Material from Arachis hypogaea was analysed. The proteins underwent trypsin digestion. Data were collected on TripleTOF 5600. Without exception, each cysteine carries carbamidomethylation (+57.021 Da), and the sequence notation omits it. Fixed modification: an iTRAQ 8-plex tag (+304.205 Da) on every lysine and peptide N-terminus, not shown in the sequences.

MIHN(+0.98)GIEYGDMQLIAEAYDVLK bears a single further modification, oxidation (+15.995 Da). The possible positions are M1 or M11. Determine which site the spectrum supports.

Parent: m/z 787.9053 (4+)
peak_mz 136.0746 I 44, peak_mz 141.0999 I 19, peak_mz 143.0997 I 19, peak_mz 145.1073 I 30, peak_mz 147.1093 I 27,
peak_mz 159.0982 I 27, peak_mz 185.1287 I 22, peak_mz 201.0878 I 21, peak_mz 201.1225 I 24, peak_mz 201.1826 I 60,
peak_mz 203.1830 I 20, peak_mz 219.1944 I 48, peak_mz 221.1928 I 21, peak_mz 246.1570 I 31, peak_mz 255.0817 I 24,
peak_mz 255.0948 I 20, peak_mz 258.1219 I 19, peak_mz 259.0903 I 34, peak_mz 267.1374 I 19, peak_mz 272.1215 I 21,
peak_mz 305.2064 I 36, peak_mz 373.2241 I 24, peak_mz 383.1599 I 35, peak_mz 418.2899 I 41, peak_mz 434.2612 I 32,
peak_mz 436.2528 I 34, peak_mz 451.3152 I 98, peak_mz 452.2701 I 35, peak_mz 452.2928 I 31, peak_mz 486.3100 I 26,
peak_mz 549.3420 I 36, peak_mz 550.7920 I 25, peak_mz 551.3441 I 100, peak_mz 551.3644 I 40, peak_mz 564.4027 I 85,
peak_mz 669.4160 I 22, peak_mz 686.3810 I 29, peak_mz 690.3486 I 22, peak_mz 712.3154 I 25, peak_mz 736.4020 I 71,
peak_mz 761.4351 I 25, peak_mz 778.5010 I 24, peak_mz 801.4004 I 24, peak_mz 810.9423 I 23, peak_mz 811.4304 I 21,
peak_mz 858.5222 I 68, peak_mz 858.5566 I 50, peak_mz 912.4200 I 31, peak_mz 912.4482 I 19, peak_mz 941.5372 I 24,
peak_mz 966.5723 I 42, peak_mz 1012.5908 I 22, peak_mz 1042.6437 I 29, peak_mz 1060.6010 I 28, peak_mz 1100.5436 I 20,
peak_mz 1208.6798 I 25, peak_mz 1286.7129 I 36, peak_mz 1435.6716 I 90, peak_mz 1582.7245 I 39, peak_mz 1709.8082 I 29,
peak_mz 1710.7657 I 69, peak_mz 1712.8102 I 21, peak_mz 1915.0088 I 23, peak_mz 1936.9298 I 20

Localized to M11: MIHN(+0.98)GIEYGDM(+15.99)QLIAEAYDVLK. M11, not M1, is consistent with b1 at 436.2528, b2 at 549.3420 and b10 at 1435.6716.

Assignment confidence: very likely
Annotated peaks: 136.0746 -> Imm-Y, 272.1215 -> int AEA, 436.2528 -> b1, 451.3152 -> y1, 549.3420 -> b2, 550.7920 -> b7 2+, 564.4027 -> y2, 778.5010 -> y4, 912.4482 -> b13 2+, 1012.5908 -> y6, 1435.6716 -> b10, 1582.7245 -> b11, 1710.7657 -> b12, 1936.9298 -> b14